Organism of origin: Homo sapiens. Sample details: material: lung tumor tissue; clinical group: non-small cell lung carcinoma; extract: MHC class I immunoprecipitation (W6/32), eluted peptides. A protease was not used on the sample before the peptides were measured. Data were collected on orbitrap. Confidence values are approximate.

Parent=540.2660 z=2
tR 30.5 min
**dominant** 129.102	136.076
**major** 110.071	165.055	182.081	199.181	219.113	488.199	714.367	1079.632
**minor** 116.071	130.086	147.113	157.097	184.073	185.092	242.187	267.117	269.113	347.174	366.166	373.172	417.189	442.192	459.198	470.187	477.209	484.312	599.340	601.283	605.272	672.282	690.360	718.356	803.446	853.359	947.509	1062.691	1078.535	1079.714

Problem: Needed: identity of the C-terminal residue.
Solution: The residue is tyrosine (Y).

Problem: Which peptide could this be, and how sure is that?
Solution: LLKEDDPSY
Estimated probability: 0.99

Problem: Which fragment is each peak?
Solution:
* 182.081 = y1+
* 269.113 = y2+
* 366.166 = y3+
* 853.359 = y7+
* 484.312 = b4+
* 599.340 = b5+
* 714.367 = b6+
* 199.181 = a2+
* 373.172 = int(KED)
* 488.199 = int(KEDD)
* 136.076 = immonium Y

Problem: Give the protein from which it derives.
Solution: S100P-binding protein (S100PBP, Q96BU1), residues 61 to 69.

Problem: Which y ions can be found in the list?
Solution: y1, y2, y3 and y7.

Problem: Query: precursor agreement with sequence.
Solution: Calculated m/z 540.2664 implies an error of -0.7 ppm.